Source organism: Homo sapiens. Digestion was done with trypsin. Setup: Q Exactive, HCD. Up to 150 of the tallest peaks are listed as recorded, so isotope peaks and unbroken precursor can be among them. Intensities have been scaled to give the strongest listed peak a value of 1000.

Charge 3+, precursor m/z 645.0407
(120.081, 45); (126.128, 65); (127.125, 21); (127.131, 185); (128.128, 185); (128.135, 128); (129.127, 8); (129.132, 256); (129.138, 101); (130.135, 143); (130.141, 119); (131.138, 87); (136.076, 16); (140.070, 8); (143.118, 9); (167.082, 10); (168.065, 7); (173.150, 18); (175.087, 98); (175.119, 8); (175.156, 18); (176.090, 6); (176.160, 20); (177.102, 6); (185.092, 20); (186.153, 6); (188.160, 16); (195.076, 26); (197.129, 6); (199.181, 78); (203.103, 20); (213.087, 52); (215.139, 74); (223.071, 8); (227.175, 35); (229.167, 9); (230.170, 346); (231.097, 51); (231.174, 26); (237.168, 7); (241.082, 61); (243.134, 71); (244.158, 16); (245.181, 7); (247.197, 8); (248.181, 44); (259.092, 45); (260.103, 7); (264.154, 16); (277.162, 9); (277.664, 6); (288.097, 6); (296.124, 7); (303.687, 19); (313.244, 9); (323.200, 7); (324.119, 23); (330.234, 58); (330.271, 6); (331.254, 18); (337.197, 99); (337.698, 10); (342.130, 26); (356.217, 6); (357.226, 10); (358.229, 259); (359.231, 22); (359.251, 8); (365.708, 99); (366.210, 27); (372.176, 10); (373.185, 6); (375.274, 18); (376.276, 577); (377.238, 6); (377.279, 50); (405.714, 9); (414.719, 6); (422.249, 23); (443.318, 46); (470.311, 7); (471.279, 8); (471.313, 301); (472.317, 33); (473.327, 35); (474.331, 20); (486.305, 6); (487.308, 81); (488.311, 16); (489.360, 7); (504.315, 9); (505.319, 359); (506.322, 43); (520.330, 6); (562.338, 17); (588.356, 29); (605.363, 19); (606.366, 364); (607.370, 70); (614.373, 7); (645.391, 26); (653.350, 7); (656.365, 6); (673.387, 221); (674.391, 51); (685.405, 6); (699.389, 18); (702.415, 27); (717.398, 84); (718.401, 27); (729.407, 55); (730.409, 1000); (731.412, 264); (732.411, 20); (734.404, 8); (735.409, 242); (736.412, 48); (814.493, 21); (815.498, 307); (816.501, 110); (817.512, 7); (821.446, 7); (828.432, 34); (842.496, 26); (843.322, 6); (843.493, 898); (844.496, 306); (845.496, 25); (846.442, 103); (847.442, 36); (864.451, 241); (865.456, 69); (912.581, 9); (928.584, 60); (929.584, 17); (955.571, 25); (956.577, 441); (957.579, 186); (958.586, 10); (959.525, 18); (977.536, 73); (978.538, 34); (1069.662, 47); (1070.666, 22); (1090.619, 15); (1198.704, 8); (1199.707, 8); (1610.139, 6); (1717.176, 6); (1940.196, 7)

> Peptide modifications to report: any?
Yes. Modification(s): a TMT 6/10/11-plex tag on the N-terminus, oxidation on W3 and a TMT 6/10/11-plex tag on K12.

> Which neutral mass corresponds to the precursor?
Applying (m/z − 1.00728) × 3 yields 1932.100 Da.

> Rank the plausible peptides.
{"[TMT6plex]-QLW[Oxidation]GLLIEETEK[TMT6plex]": "90%"}

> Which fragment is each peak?
| m/z | ion |
|---|---|
| 376.276 | y1 |
| 505.319 | y2 |
| 606.366 | y3 |
| 303.687 | y3(2+) |
| 735.409 | y4 |
| 864.451 | y5 |
| 977.536 | y6 |
| 1090.619 | y7 |
| 358.229 | b1 |
| 471.313 | b2 |
| 673.387 | b3 |
| 730.409 | b4 |
| 843.493 | b5 |
| 956.577 | b6 |
| 1069.662 | b7 |
| 1198.704 | b8 |
| 359.251 | y1-NH3 |
| 487.308 | y2-H2O |
| 244.158 | y2-H2O(2+) |
| 588.356 | y3-H2O |
| 717.398 | y4-H2O |
| 846.442 | y5-H2O |
| 959.525 | y6-H2O |
| 656.365 | b3-NH3 |
| 330.234 | a1 |
| 443.318 | a2 |
| 702.415 | a4 |
| 815.498 | a5 |
| 928.584 | a6 |
| 199.181 | internal LL-CO |
| 203.103 | internal ET-CO |
| 213.087 | internal ET-H2O |
| 215.139 | internal IE-CO |
| 227.175 | internal LL |
| 231.097 | internal ET |
| 241.082 | internal EE-H2O |
| 243.134 | internal IE |
| 259.092 | internal EE |
| 260.103 | internal W[Oxidation]G |
| 356.217 | internal LIE |
| 372.176 | internal IEE |
| 373.185 | internal LW[Oxidation]G |
| 230.170 | cleaved tag |
| 126.128 | tag reporter |
| 127.125 | tag reporter |
| 127.131 | tag reporter |
| 128.128 | tag reporter |
| 128.135 | tag reporter |
| 129.127 | tag reporter |
| 129.132 | tag reporter |
| 129.138 | tag reporter |
| 130.135 | tag reporter |
| 130.141 | tag reporter |
| 131.138 | tag reporter |
| 231.174 | cleaved tag isotope |
| 359.231 | b1 isotope |
| 377.279 | y1 isotope |
| 472.317 | b2 isotope |
| 488.311 | y2-H2O isotope |
| 506.322 | y2 isotope |
| 607.370 | y3 isotope |
| 674.391 | b3 isotope |
| 718.401 | y4-H2O isotope |
| 731.412 | b4 isotope |
| 732.411 | b4 2nd isotope |
| 736.412 | y4 isotope |
| 816.501 | a5 isotope |
| 817.512 | a5 2nd isotope |
| 844.496 | b5 isotope |
| 845.496 | b5 2nd isotope |
| 847.442 | y5-H2O isotope |
| 865.456 | y5 isotope |
| 929.584 | a6 isotope |
| 957.579 | b6 isotope |
| 958.586 | b6 2nd isotope |
| 978.538 | y6 isotope |
| 1070.666 | b7 isotope |
| 1199.707 | b8 isotope |